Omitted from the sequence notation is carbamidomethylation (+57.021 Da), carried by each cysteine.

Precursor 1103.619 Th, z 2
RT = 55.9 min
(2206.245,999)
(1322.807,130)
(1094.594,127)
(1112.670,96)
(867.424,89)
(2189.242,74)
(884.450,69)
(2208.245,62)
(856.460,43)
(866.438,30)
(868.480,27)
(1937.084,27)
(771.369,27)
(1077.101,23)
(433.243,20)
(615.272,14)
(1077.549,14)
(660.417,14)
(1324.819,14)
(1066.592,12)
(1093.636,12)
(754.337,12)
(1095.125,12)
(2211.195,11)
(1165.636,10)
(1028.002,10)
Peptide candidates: {"GLVSDQNGLPLPGVSIIIQGTK": "tentative, 60%"}
Observed mass: 2205.223 Da
Peak annotations: [(433.243, "y4"), (1112.670, "y11"), (1322.807, "y13"), (1937.084, "y19"), (771.369, "b8"), (884.450, "b9"), (1094.594, "b11"), (1066.592, "y21-17^2"), (754.337, "b8-17"), (866.438, "b9-18"), (867.424, "b9-17"), (1077.549, "b11-17"), (856.460, "a9"), (1095.125, "precursor-17^2"), (2206.245, "precursor")]

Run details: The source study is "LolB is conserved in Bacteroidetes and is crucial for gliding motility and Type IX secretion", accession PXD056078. Origin (species): Flavobacterium johnsoniae. The peptides come from proteins digested with trypsin. The instrument used was timsTOF Pro.